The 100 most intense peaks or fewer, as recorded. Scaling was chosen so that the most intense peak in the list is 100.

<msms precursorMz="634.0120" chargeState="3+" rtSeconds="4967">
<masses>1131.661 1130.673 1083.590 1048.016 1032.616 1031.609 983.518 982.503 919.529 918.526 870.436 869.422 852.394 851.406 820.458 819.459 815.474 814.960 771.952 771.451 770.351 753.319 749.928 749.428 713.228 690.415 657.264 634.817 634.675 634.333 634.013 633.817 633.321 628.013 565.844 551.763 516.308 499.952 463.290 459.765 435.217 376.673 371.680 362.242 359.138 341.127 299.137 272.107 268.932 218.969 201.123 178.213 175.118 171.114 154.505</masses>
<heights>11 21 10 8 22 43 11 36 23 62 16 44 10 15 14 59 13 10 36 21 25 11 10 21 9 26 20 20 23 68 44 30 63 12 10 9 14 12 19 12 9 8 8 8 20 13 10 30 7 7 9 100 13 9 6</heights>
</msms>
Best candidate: C[+39.9949]KSPNSIVIVENLTSKK, medium
Measured neutral mass: 1899.014 Da
Fragment ions: 362.24 = y3, 463.29 = y4, 690.42 = y6, 819.46 = y7, 918.53 = y8, 459.77 = y8++, 1031.61 = y9, 516.31 = y9++, 1130.67 = y10, 565.84 = y10++, 771.45 = y14++, 814.96 = y15++, 272.11 = b2, 359.14 = b3, 657.26 = b6, 770.35 = b7, 869.42 = b8, 435.22 = b8++, 982.50 = b9, 341.13 = b3-H2O, 753.32 = b7-NH3, 376.67 = b7-H2O++, 851.41 = b8-H2O, 852.39 = b8-NH3, 628.01 = prec-H2O+++, 634.01 = prec+++, 201.12 = internal SI, 299.14 = internal SPN, 771.95 = y14++ M+1, 820.46 = y7 M+1, 919.53 = y8 M+1, 1032.62 = y9 M+1

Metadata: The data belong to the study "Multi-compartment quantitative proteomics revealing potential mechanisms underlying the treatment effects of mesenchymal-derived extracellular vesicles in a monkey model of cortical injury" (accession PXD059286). The sample material stems from Macaca mulatta. High Select depletion of abundant plasma proteins, detergent-cocktail extraction, precipitation and on-pellet trypsin digestion (SEPOD); nano-LC on 65 cm CSH C18 column, 180 min gradient, Orbitrap Fusion Lumos DDA, 240k MS1, HCD MS2 in Orbitrap. Experimental condition: material: depleted plasma; health: cortical injury of primary motor cortex; time: 14 days after injury (before second infusion). The digestion used trypsin. Measured on Orbitrap Fusion Lumos (HCD).